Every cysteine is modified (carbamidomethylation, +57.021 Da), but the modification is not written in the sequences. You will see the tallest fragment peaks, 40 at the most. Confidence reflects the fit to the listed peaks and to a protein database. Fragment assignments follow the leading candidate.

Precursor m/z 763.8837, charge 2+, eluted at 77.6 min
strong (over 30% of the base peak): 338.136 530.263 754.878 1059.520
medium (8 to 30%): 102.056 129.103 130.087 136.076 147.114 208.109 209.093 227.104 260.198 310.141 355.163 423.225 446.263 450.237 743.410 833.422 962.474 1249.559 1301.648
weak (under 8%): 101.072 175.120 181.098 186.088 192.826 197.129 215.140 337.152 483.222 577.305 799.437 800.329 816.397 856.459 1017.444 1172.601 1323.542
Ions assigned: y1 at 147.114 | y2 at 260.198 | y4 at 446.263 | y5 at 577.305 | y7 at 833.422 | y8 at 962.474 | y9 at 1059.520 | y9++ at 530.263 | y10 at 1172.601 | y11 at 1301.648 | b3 at 355.163 | y1-H2O at 129.103 | y1-NH3 at 130.087 | y7-NH3 at 816.397 | b2-H2O at 208.109 | b2-NH3 at 209.093 | b3-H2O at 337.152 | b3-NH3 at 338.136 | b4-H2O at 450.237 | b11-H2O at 1249.559 | a1 at 101.072 | p-H2O++ at 754.878 | internal PE at 227.104 | internal PEQQ at 483.222 | immonium E at 102.056
Proposed peptide: QPELPEQQMGQ(+0.98)LK
Reliability: confident, 99%
Close rivals: none close
Modifications: deamidation on Q11
Source protein: Involucrin (IVL, P07476)
Residues: 302-314
Species: Homo sapiens
Neutral mass: 1525.753 Da
Residues the ladder does not order: Q1-P2, G10-Q11

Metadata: Sample origin: Homo sapiens. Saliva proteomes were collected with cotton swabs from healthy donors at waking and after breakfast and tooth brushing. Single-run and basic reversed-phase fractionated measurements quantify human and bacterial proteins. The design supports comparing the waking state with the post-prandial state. Sample details: material: saliva; clinical group: healthy; fraction: 1. The peptides result from digestion with trypsin. Fragmentation used: HCD.